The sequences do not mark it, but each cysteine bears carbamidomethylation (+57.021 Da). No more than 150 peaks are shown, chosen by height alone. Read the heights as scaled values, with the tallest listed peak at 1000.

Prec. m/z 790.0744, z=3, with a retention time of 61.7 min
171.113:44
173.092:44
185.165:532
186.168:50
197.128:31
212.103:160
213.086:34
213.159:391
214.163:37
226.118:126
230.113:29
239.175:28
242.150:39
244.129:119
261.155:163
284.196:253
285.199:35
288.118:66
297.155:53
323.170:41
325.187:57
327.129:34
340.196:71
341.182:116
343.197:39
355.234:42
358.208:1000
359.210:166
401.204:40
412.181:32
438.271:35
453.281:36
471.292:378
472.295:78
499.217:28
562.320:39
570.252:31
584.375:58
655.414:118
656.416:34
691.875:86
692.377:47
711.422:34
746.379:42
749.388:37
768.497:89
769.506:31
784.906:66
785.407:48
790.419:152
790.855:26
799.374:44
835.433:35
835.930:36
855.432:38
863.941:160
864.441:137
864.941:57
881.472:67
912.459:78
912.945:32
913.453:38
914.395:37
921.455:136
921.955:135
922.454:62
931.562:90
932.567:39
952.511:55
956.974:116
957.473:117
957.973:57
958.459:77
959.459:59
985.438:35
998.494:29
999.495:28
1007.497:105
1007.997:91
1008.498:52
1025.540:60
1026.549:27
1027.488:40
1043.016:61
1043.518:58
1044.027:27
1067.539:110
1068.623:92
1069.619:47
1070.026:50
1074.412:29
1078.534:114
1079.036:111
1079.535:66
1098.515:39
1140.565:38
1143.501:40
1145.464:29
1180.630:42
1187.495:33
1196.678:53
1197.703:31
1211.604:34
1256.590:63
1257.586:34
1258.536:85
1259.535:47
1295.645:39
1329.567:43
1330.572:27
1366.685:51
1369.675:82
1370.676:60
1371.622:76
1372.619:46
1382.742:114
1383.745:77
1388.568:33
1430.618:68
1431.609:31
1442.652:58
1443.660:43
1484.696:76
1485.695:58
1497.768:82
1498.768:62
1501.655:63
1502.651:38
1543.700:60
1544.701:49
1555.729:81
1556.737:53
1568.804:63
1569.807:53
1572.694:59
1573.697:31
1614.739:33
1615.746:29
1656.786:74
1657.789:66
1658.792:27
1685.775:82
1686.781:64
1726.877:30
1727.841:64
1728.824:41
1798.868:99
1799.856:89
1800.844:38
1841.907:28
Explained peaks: 261.155 = y2 +NK; 358.208 = y3 +P; 471.292 = y4 +L; 584.375 = y5 +I; 655.414 = y6 +A; 768.497 = y7 +L; 931.562 = y8 +Y; 1068.623 = y9 +H; 1196.678 = y10 +Q; 1382.742 = y12 +GE; 691.875 = y12^2; 1497.768 = y13 +D; 749.388 = y13^2; 1568.804 = y14 +A; 784.906 = y14^2; 835.433 = y15^2 +T; 1726.877 = y16 +G; 863.941 = y16^2; 1841.907 = y17 +D; 921.455 = y17^2; 956.974 = y18^2 +A; 1007.497 = y19^2 +T; 1043.016 = y20^2 +A; 1078.534 = y21^2 +A; 213.159 = b2 +IV; 284.196 = b3 +A; 355.234 = b4 +A; 244.129 = y2-17; 340.196 = y3-18; 341.182 = y3-17; 453.281 = y4-18; 855.432 = y16-17^2; 912.945 = y17-17^2; 998.494 = y19-18^2; 1070.026 = y21-17^2; 438.271 = b5-18; 185.165 = a2; 171.113 = int. VA; 173.092 = int. AT; 212.103 = int. PN; 230.113 = int. GTA; 242.150 = int. VAA; 288.118 = int. TAD; 325.187 = int. LPN; 343.197 = int. VAAT; 186.168 = a2+i; 214.163 = b2+i; 285.199 = b3+i; 359.210 = y3+i; 472.295 = y4+i; 656.416 = y6+i; 692.377 = y12^2+i; 769.506 = y7+i; 785.407 = y14^2+i; 835.930 = y15^2+i; 864.441 = y16^2+i; 864.941 = y16^2+2i; 913.453 = y17-17^2+i; 921.955 = y17^2+i; 922.454 = y17^2+2i; 932.567 = y8+i; 957.473 = y18^2+i; 957.973 = y18^2+2i; 1007.997 = y19^2+i; 1008.498 = y19^2+2i; 1043.518 = y20^2+i; 1044.027 = y20^2+2i; 1069.619 = y9+i; 1079.036 = y21^2+i; 1079.535 = y21^2+2i; 1383.745 = y12+i; 1498.768 = y13+i; 1569.807 = y14+i
Top candidate: IVAATADGTADGEQHYLAILPNK [very strong]
Share of listed intensity explained: 65%
Bond coverage: 19 of 22
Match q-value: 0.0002
Protein: Alpha-2-macroglobulin family N-region (PBR_0909, D8DVA9)
Protein positions: 1311-1333
Measured neutral mass: 2367.201 Da
Order not fixed by the main ion series: I1-V2, G12-E13, N22-K23
Looks chimeric with: LTADIDAGYVSLTNK (2+), giving 401.204 = b4; 562.320 = y5; 881.472 = y8; 952.511 = y9; 1067.539 = y10; 1295.645 = y12; 1366.685 = y13

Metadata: Species: Segatella baroniae B14. Digestion enzyme: trypsin. Spectra from Q Exactive HF, fragmentation method HCD.